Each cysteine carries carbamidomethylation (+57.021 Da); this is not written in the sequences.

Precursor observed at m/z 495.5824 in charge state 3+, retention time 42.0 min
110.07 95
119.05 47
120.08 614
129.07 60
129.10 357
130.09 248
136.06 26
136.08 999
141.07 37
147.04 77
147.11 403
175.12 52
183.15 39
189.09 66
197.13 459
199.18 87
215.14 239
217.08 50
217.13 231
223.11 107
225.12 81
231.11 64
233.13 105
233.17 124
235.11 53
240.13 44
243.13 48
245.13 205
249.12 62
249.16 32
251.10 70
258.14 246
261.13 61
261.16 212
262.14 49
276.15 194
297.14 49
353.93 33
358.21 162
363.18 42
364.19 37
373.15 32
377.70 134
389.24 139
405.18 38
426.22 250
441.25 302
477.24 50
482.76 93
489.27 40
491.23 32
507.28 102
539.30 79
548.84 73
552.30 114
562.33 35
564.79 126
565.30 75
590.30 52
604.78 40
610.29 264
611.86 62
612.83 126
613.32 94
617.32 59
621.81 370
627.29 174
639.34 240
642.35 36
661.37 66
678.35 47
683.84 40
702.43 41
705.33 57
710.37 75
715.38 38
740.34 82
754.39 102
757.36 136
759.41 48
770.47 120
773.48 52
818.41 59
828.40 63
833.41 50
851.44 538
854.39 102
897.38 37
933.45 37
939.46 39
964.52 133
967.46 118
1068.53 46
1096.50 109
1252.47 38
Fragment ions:
ion	m/z
F immonium	120.08
y1-18	129.10
y1-17	130.09
Y immonium	136.08
y1	147.11
a2	215.14
int(SY-28)	223.11
b2-18	225.12
b2	243.13
int(SY)	251.10
y2-18	258.14
y2	276.15
int(SYI)	364.19
y3	389.24
y8(2+)	507.28
y4	552.30
y9(2+)	564.79
b5-18	610.29
y10(2+)	621.81
y5	639.34
y11(2+)	678.35
y6	710.37
b6-18	757.36
b7-18	828.40
b9	1096.50
Proposed sequence: ELNDRFASYIEK
Confidence in the match: near certain, 99%
Modified residues: none
Monoisotopic mass: 1483.7307 Da
Precursor mass error: -3.6 ppm
Precursor neutral mass: 1483.725 Da
Order not fixed by the main ion series: R5-F6

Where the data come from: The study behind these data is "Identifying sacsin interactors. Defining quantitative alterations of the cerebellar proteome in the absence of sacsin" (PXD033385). Organisms in this study: Homo sapiens and Mus musculus. Conditions of this sample: strain: C57BL/6; material: cerebellum; genotype: Sacs knockout; extract: whole tissue lysate (8 M urea); method: Orbitrap Exploris 480. Enzyme used for proteolysis: trypsin. Fragmentation type: HCD.